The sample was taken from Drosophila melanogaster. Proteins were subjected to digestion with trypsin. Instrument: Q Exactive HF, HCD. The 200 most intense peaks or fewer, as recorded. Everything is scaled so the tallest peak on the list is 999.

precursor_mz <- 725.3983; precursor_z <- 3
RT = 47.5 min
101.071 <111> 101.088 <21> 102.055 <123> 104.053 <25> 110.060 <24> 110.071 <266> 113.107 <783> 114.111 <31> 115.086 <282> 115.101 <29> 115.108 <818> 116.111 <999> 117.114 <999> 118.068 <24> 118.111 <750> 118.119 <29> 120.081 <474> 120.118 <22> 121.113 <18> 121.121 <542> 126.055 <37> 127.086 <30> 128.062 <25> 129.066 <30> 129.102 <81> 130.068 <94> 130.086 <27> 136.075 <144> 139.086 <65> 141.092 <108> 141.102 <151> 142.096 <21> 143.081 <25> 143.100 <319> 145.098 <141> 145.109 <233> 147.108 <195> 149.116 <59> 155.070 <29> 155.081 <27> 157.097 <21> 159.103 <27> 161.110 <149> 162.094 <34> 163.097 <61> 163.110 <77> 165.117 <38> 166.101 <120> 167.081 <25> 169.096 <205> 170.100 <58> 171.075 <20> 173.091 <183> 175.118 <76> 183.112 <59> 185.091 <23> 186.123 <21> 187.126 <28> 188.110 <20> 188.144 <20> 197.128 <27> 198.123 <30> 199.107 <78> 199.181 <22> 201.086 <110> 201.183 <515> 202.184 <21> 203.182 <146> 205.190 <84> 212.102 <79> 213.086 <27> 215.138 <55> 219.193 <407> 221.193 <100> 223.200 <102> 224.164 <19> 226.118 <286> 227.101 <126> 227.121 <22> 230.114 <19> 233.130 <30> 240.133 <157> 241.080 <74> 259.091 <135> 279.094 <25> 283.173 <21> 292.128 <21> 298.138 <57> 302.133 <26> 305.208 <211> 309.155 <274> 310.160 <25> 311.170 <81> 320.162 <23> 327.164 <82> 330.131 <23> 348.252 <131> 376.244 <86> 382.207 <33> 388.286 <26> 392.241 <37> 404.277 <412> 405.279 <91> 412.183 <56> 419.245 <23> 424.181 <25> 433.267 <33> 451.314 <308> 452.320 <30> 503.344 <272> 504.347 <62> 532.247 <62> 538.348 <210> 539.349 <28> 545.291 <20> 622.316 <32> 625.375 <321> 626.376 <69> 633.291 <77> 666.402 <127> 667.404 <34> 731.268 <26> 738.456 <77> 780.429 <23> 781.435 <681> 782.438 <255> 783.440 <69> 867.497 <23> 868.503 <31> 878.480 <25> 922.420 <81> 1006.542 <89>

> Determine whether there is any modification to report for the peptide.
Yes, as follows: an iTRAQ 8-plex tag on the N-terminus and an iTRAQ 8-plex tag on K14.

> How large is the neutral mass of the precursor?
Computed: 2173.173 Da. Method: (m/z − 1.00728) × 3.

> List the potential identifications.
(itraq8)-VVYDPQTAEELSSK(itraq8) 0.99

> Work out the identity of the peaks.
y1 +K(itraq8) (451.314); y2 +S (538.348); y3 +S (625.375); y4 +L (738.456); y5 +E (867.497); b1 +(itraq8)-V (404.277); b2 +V (503.344); b3 +Y (666.402); b4 +D (781.435); b5 +P (878.480); b6 +Q (1006.542); int(TAE) (302.133); int(PQT-H2O) (309.155); int(PQT) (327.164); imm Q (101.071); imm E (102.055); imm Y (136.075); whole tag (305.208); tag reporter (113.107); tag reporter (114.111); tag reporter (115.101); tag reporter (115.108); tag reporter (116.111); tag reporter (117.114); tag reporter (118.111); tag reporter (118.119); tag reporter (120.118); tag reporter (121.113); tag reporter (121.121); int(PQT-H2O) isotope (310.160); b1 isotope (405.279); y1 isotope (452.320); b2 isotope (504.347); y2 isotope (539.349); y3 isotope (626.376); b3 isotope (667.404); b4 isotope (782.438); b4 2nd isotope (783.440)

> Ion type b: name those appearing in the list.
b1, b2, b3, b4, b5 and b6.

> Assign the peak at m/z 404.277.
Peak m/z 404.277 -> b1: the first residue (V), charge 1+.

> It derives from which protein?
Succinate--CoA ligase [ADP-forming] subunit beta, mitochondrial (ScsbetaA, Q95U38), residues 106 to 119; it is shared, with other genes numbering 1.

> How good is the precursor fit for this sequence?
Error in ppm: +0.1 (calculated m/z 725.3982).